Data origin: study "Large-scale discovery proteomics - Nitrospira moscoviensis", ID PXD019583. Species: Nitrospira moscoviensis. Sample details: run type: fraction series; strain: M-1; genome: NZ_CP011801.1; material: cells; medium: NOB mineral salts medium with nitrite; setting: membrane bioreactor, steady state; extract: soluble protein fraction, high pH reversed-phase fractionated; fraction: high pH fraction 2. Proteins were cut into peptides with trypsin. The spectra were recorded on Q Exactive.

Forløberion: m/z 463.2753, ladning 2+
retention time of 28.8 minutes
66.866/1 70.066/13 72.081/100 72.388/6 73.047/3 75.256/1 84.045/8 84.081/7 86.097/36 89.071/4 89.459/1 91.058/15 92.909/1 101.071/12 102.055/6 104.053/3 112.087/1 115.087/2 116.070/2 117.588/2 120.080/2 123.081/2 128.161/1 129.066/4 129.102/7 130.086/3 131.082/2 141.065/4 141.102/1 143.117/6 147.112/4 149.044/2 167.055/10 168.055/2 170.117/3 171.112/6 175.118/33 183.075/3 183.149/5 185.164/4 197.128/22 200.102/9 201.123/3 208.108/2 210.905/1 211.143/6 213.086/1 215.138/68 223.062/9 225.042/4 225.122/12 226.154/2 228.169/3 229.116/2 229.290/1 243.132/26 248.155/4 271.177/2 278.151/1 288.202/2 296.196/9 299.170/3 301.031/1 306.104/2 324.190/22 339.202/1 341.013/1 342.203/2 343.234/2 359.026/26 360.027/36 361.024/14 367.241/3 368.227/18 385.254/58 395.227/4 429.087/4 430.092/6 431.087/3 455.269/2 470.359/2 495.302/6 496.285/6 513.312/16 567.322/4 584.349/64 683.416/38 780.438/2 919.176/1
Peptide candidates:
* ELVAQPIR - almost certain
Mods: none | Molecular formula: C41H72N12O12 | Calculated monoisotopic mass: 924.5393 Da | Matched intensity: 69% | Bond coverage: 6 of 7 | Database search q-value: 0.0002 | Organism: Nitrospira moscoviensis | Order not shown by the fragments: E1-L2
Ions assigned: immonium P at 70.066; immonium V at 72.081; immonium E-H2O at 84.045; immonium L/I at 86.097; immonium Q at 101.071; a1 at 102.055; immonium R-NH3 at 112.087; int. VA-CO at 143.117; int. VA at 171.112; y1 at 175.118; int. PI-CO at 183.149; int. AQ at 200.102; int. PI at 211.143; a2 at 215.138; b2-H2O at 225.122; b2 at 243.132; y2-NH3 at 271.177; y2 at 288.202; int. VAQ at 299.170; b3-H2O at 324.190; int. QPI at 339.202; b3 at 342.203; y3-H2O at 367.241; y3-NH3 at 368.227; y3 at 385.254; b4-H2O at 395.227; y4-H2O at 495.302; y4-NH3 at 496.285; y4 at 513.312; y5-NH3 at 567.322; y5 at 584.349; y6 at 683.416